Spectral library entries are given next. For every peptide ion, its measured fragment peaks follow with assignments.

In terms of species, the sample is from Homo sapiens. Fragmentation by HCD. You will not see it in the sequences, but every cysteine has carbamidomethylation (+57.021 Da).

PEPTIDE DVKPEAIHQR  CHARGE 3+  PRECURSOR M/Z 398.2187
110.071 127 H immonium
127.087 52
129.102 999
142.086 48
157.134 26
169.097 63
170.081 24
175.119 202 y1
183.149 29
187.107 610 a2
199.107 235 internal PE-28
215.102 36 b2
220.622 328 y3^2
226.155 68 internal KP
227.102 288 internal PE
228.170 23 internal VK
232.140 24
237.990 61
238.154 30
266.125 30 internal HQ
277.163 32 y4^2
277.985 41
281.980 72
285.166 24 y2-18
286.150 70 y2-17
295.011 130
295.995 27
298.139 264 internal PEA
303.177 289 y2
305.991 319
312.682 54 y5^2
321.177 68
326.854 55 y8^3
337.186 27
359.876 26 y9^3
368.198 57 y6-18^2
377.203 55
381.212 30
383.229 78
392.544 28 p-17^3
405.196 46
407.718 90
411.224 45 internal PEAI
414.234 26
417.217 32 y7-17^2
423.208 53 y3-17
425.729 808 y7^2
440.236 630 y3
480.770 47 y8-18^2
481.267 70 y8-17^2
489.776 190 y8^2
535.286 23
539.317 48
548.283 43 internal PEAIH
553.319 188 y4
569.293 28 b5
607.333 24 y5-17
622.318 32 b6-18
624.357 610 y5
640.331 86 b6
676.347 27
735.390 42
753.398 322 y6
850.451 221 y7
Probability: 0.99

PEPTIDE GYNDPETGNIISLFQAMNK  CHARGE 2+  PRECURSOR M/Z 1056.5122
110.072 142
120.082 336 F immonium
129.103 446 y1-18
130.087 137 y1-17
136.077 455 Y immonium
143.119 221
147.114 386 y1
171.114 176
175.120 368
183.114 134 internal IS-18
183.151 131
193.098 647 a2
201.125 196 internal IS
221.094 315 b2
227.104 362 internal PE
227.177 175 internal II
228.136 131 internal NI
230.079 208 internal ND
243.136 126
244.168 354
261.158 385 y2
288.205 166
296.199 297
302.718 139
328.152 195 internal PET
335.137 136 b3
392.199 219 y3
450.165 277 b4
463.236 418 y4
499.220 163 internal PETGN
574.270 159 y5-17
591.296 279 y5
612.303 262 internal PETGNI
729.433 358
738.366 594 y6
777.311 174 b7
801.490 125
817.418 159
831.936 283 y15^2
832.434 378 y15^2 13C
849.525 163
851.450 252 y7
895.451 127
938.483 999 y8
1024.505 123
1051.570 680 y9
1090.564 165
1091.572 171
1092.685 391
1130.649 125
1164.649 238 y10
1185.573 143
1205.611 150
1206.771 137
1278.693 180 y11
1335.718 458 y12
1390.767 130
1418.883 175
1436.765 253 y13
1437.765 263 y13 13C
1442.717 157
1489.809 163
1565.804 147 y14
1662.861 350 y15
Probability: 0.99

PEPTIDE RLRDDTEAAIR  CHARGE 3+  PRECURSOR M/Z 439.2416
112.087 21 R-17 immonium
120.081 106
122.081 31
129.102 126
147.113 25
156.114 18
157.109 27 y1-18
158.093 116 y1-17
175.119 621 y1
201.124 30
209.078 21
212.948 23
233.164 87
237.109 23
239.089 28
244.167 25
255.284 18
271.162 143 b4^2
280.170 40
288.202 75 y2
290.145 25
292.686 37
299.153 27
320.165 25 b5-17^2
328.678 681 b5^2
359.241 122 y3
393.914 26
398.916 33
404.191 111
405.214 21
409.264 21 b3-17
430.277 447 y4
443.723 25 b7^2
479.242 29 b8^2
501.241 202
502.251 24
510.302 21
514.762 94 b9^2
517.271 27
524.303 20 b4-17
541.314 37 b4
559.323 134 y5
571.300 86 b10^2
574.295 450
580.303 24 y10^2
586.333 32
597.301 27
614.330 111
616.340 44
617.290 83
628.830 79
639.320 118 b5-17
660.369 999 y6
685.327 67
702.353 65
728.334 22
728.547 19
740.373 39 b6-17
744.386 29
775.400 194 y7
776.392 41
799.412 28
869.415 24 b7-17
1349.736 25
Probability: 0.99